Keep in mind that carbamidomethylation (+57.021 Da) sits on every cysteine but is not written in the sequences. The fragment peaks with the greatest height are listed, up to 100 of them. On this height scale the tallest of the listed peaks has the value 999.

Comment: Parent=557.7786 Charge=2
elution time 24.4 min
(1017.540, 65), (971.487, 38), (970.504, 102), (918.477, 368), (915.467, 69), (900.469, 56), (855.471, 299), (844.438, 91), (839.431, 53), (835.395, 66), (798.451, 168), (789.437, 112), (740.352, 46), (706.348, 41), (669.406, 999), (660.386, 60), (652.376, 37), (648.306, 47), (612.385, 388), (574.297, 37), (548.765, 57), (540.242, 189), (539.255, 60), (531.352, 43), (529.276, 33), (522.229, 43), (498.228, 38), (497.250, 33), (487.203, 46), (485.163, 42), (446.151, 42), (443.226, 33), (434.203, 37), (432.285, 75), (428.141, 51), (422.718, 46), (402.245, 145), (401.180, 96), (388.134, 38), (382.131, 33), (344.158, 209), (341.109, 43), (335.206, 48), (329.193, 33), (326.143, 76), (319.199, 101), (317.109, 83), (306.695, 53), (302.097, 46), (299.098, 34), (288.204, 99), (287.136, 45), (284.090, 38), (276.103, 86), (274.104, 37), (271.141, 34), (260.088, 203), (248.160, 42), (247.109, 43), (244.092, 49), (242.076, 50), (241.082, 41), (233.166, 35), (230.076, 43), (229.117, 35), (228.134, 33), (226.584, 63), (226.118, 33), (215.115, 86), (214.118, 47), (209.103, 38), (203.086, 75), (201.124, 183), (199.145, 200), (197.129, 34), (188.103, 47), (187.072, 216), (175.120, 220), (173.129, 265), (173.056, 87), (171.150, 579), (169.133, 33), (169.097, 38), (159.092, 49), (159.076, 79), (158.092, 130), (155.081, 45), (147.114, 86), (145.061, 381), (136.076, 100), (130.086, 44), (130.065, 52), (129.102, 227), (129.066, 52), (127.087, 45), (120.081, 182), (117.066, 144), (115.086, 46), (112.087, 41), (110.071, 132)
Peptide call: SGDGEGPINIR, probability 99%
Theoretical neutral mass: 1113.5415 Da
Error: +1.1 ppm
Share of listed intensity explained: 39%
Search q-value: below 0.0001
Neutral mass: 1113.543 Da
Residues the ladder does not order: S1-G2, P7-I8
Labelled peaks: 175.120 [y(1)]; 288.204 [y(2)]; 402.245 [y(3)]; 612.385 [y(5)]; 306.695 [y(5)++]; 669.406 [y(6)]; 335.206 [y(6)++]; 798.451 [y(7)]; 855.471 [y(8)]; 970.504 [y(9)]; 145.061 [b(2)]; 260.088 [b(3)]; 317.109 [b(4)]; 446.151 [b(5)]; 158.092 [y(1)-NH3]; 652.376 [y(6)-NH3]; 242.076 [b(3)-H2O]; 299.098 [b(4)-H2O]; 428.141 [b(5)-H2O]; 485.163 [b(6)-H2O]; 117.066 [a(2)]; 230.076 [int GDG]; 244.092 [int GEG]; 284.090 [int DGE-H2O]; 302.097 [int DGE]; 112.087 [immonium R-NH3]

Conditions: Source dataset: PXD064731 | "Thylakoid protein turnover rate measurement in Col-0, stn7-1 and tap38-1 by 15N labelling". The sample comes from Arabidopsis thaliana. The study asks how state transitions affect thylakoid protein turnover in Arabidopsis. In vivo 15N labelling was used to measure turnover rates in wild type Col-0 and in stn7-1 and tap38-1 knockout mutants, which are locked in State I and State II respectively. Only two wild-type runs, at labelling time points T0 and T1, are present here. Experimental condition: strain: Col-0; genotype: wild type; treatment: 15N metabolic labelling. Proteins were cut into peptides with trypsin. How were the spectra acquired? On Orbitrap Exploris 240, using HCD.